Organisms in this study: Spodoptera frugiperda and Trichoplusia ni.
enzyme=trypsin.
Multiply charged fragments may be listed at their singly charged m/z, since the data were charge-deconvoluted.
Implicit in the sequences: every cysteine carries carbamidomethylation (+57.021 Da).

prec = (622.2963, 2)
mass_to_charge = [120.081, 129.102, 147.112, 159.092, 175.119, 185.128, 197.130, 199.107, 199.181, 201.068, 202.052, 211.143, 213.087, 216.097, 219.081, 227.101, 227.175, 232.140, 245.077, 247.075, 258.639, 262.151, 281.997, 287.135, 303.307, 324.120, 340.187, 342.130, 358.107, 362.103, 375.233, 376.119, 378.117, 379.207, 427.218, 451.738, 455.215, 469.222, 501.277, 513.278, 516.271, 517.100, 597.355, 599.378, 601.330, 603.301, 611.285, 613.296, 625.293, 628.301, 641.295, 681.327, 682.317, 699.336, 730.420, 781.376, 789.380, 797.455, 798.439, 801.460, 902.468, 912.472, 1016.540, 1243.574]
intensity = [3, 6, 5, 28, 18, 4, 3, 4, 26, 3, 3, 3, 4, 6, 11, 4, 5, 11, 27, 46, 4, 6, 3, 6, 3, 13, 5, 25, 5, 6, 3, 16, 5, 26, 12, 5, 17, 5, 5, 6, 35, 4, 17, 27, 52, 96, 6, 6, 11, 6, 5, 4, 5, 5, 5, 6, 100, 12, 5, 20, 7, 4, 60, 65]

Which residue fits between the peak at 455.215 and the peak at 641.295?
The observed gap, 186.080, agrees with the residue mass of tryptophan (W), 186.079.

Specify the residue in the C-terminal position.
Arginine (R).

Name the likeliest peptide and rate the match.
#1 (pyro)-QTELWSHFGR 0.99

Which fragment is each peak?
* 175.119 = y1
* 232.140 = y2
* 379.207 = y3
* 516.271 = y4
* 603.301 = y5
* 789.380 = y6
* 902.468 = y7
* 451.738 = y7++
* 213.087 = b2
* 342.130 = b3
* 455.215 = b4
* 641.295 = b5
* 324.120 = b3-H2O
* 427.218 = a4
* 613.296 = precursor-H2O++
* 120.081 = immonium F
* 159.092 = immonium W

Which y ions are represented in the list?
y1, y2, y3, y4, y5, y6 and y7.

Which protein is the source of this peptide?
Uncharacterized protein LOC118266715 isoform X1 (LOC118266715, A0A9R0E5G9, Spodoptera frugiperda), residues 198 to 207 (not unique: other genes encoding it, 1).